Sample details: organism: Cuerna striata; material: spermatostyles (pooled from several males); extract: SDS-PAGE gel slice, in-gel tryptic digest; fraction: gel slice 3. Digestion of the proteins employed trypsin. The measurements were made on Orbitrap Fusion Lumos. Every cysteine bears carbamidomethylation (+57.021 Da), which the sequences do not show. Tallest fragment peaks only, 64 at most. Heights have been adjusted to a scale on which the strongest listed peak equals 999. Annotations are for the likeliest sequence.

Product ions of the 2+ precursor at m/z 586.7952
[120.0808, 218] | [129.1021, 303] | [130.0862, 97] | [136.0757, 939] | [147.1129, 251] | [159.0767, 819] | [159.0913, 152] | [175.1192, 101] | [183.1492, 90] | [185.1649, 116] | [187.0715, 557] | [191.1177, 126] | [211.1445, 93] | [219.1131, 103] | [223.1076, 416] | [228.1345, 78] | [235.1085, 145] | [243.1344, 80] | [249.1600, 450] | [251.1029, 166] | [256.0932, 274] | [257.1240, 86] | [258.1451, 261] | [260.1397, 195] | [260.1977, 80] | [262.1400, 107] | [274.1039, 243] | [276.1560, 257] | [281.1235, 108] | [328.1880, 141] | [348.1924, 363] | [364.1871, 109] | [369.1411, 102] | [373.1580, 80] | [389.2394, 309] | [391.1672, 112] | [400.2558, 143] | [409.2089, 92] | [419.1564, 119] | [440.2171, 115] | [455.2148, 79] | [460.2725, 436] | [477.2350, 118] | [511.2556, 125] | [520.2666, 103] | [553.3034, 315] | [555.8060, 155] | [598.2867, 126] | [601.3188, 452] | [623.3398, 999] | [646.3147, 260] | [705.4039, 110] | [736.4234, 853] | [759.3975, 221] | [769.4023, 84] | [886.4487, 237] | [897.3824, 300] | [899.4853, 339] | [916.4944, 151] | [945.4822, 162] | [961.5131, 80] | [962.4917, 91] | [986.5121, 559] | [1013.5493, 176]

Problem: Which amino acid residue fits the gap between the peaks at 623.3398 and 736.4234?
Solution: The residue mass of leucine or isoleucine (L/I) is 113.0841, which matches the gap of 113.0836.

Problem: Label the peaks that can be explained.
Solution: 147.1129: y1, 276.1560: y2, 389.2394: y3, 460.2725: y4, 623.3398: y5, 736.4234: y6, 899.4853: y7, 986.5121: y8, 187.0715: b2, 274.1039: b3, 129.1021: y1-H2O, 130.0862: y1-NH3, 258.1451: y2-H2O, 256.0932: b3-H2O, 419.1564: b4-H2O, 159.0767: a2, 223.1076: internal SY-CO, 235.1085: internal YA, 243.1344: internal IE, 251.1029: internal SY, 348.1924: internal IYA, 364.1871: internal SYI, 440.2171: internal YIY, 477.2350: internal YAIE, 511.2556: internal YIYA, 136.0757: immonium Y

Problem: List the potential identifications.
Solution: DASYIYAIEK - secure, 99%